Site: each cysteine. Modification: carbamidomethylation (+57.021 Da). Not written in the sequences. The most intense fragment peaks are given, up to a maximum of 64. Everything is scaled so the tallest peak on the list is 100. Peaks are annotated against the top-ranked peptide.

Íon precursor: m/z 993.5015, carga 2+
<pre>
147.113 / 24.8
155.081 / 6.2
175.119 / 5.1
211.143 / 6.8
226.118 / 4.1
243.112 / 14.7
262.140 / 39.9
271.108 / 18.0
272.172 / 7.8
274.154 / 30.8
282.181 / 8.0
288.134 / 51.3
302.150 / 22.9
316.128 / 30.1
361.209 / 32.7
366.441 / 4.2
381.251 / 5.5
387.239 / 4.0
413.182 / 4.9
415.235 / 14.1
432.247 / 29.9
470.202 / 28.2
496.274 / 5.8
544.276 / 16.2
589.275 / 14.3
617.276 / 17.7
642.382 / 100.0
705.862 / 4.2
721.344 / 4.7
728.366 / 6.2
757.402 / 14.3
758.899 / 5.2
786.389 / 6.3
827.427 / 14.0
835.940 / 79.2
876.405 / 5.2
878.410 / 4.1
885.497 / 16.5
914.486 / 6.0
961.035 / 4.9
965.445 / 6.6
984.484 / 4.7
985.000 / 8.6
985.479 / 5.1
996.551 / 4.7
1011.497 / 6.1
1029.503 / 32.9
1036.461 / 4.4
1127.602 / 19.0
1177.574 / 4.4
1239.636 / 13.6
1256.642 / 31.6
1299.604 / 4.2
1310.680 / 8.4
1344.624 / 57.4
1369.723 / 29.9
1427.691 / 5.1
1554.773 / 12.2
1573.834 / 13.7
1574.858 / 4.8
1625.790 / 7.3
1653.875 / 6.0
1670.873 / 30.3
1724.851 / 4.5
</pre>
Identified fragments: y1 175.119; y6 642.382; y12 1256.642; y13 1369.723; y16 1670.873; y16^2+ 835.940; b3 316.128; b13 1344.624; b17 1724.851; y12-17 1239.636; y16-17 1653.875; y16-17^2+ 827.427; a3 288.134; p-18^2+ 984.484; p-17^2+ 985.000; int. LP 211.143; int. LGLP 381.251
Ranked matches:
#1 NSNSN(+0.98)VIQVDQSGLGLPSR (0.35)
#2 TCNSGTQSRHRQIVVDK (0.05)

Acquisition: Sample organism: Homo sapiens. The sample: material: lung tissue; clinical group: adjacent non-malignant lung tissue; method: nanoLC-MS/MS, Q Exactive Plus, data-dependent, label-free. The protein sample was treated with trypsin for digestion. The experiment used HCD for fragmentation.